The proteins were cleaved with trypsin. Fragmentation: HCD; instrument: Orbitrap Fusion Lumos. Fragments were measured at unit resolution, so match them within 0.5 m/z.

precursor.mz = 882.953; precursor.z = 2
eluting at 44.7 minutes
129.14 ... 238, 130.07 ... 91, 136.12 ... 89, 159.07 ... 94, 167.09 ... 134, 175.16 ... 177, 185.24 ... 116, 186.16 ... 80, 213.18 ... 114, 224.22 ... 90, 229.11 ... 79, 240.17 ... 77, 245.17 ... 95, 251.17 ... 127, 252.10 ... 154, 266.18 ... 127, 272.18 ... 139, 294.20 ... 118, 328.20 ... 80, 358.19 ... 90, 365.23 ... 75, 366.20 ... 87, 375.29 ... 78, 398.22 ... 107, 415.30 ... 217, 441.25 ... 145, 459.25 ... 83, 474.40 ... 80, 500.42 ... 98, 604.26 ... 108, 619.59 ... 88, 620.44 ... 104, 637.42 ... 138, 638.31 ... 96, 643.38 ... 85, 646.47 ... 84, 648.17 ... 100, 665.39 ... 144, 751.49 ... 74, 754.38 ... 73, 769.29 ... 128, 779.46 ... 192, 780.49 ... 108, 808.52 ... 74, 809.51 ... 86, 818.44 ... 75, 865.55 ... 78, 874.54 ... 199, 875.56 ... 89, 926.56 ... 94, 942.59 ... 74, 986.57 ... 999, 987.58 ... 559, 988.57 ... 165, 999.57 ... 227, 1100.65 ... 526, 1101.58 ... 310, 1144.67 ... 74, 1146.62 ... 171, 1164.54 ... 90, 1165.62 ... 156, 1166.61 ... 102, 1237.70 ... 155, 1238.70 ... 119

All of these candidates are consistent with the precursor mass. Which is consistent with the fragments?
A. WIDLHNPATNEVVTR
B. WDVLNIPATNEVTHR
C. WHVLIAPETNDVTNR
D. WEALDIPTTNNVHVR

Answer: A (WIDLHNPATNEVVTR). The b and y ion matches total 12 for A, 1 for B, 3 for C and 3 for D.

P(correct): 99%
What each peak is: 175.16 is y1; 272.18 is a2; 375.29 is y3; 415.30 is b3; 474.40 is y4; 500.42 is a4; 619.59 is y11^2; 637.42 is a5; 665.39 is b5; 751.49 is a6; 779.46 is b6; 780.49 is b6 iso1; 818.44 is y7; 986.57 is y9; 987.58 is y9 iso1; 1100.65 is y10; 1101.58 is y10 iso1; 1144.67 is b10-18; 1237.70 is y11; 1238.70 is y11 iso1